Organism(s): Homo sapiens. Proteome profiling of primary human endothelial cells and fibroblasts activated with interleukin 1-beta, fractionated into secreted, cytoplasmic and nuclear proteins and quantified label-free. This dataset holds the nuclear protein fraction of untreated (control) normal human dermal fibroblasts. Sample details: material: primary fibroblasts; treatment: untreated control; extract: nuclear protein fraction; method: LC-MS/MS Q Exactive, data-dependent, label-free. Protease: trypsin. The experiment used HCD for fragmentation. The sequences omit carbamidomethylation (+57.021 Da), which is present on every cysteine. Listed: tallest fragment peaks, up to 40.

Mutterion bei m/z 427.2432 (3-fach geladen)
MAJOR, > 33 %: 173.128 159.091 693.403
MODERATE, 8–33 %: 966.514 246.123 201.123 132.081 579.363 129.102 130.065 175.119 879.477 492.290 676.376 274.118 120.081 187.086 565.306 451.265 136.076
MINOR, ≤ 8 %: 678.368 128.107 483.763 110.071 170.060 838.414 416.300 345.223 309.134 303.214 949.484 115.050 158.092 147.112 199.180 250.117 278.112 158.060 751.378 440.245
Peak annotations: y(1) (147.11); y(2) (303.21); y(3) (416.30); y(4) (579.36); y(5) (693.40); y(6) (879.48); y(6)++ (440.25); y(7) (966.51); y(7)++ (483.76); b(2) (201.12); y(1)-H2O (129.10); y(5)-NH3 (676.38); y(7)-NH3 (949.48); a(2) (173.13); internal SW-CO (246.12); internal NY-CO (250.12); internal SW (274.12); internal NY (278.11); Imm-Y (136.08); Imm-W (159.09)
Top hit: SLISWNYLRK
Conf.: near certain, 99%
Formula: C60H94N16O15; Calculated monoisotopic mass: 1278.7085 Da; Error: -0.5 ppm; Share of listed intensity explained: 69%; Protein: Microtubule-actin cross-linking factor 1, isoforms 1/2/3/4/5 (MACF1, Q9UPN3); Residues: 956-965